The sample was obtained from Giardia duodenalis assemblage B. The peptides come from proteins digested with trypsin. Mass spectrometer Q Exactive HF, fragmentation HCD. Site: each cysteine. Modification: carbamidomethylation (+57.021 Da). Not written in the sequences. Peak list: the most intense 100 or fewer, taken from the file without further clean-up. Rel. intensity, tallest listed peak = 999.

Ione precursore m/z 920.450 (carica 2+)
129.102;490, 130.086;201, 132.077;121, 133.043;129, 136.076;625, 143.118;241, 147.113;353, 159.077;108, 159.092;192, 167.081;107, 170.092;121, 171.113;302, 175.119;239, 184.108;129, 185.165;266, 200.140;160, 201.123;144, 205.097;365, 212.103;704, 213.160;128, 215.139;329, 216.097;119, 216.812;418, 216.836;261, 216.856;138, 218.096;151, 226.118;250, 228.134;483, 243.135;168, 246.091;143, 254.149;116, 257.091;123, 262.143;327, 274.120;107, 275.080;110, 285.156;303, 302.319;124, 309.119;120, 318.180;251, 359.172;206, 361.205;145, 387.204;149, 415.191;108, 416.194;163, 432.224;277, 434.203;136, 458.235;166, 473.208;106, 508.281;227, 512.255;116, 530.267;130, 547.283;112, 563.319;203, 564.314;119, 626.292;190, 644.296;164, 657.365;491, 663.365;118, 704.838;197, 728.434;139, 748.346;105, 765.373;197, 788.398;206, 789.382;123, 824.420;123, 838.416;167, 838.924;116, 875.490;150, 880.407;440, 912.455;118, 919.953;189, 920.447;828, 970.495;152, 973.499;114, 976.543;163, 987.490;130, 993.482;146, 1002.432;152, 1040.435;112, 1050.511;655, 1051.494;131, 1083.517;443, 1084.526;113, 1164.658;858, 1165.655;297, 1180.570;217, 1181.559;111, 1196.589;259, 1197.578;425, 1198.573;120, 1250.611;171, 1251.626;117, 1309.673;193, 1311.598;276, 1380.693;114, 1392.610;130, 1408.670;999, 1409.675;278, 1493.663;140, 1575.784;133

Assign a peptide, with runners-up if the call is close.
{"FGINPNFGIDQEFVDK": "99%"}

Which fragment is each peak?
129.102 -> y1-H2O, 130.086 -> y1-NH3, 147.113 -> y1, 205.097 -> b2, 262.143 -> y2, 285.156 -> internal-GIN, 318.180 -> b3, 359.172 -> internal-PNF, 361.205 -> y3, 415.191 -> b4-NH3, 416.194 -> internal-PNFG, 432.224 -> b4, 508.281 -> y4, 512.255 -> b5-NH3, 626.292 -> b6-NH3, 704.838 -> y12++, 748.346 -> y6-NH3, 765.373 -> y6, 838.416 -> y15-NH3++, 838.924 -> y15-NH3++ isotope, 880.407 -> y7, 920.447 -> p++, 993.482 -> y8, 1050.511 -> y9, 1180.570 -> y10-NH3, 1197.578 -> y10, 1198.573 -> y10 isotope, 1311.598 -> y11, 1408.670 -> y12, 1409.675 -> y12 isotope

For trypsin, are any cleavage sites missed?
Missed sites: 0.

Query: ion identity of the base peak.
m/z 1408.670 is y12: the last 12 residues (PNFGIDQEFVDK), charge 1+.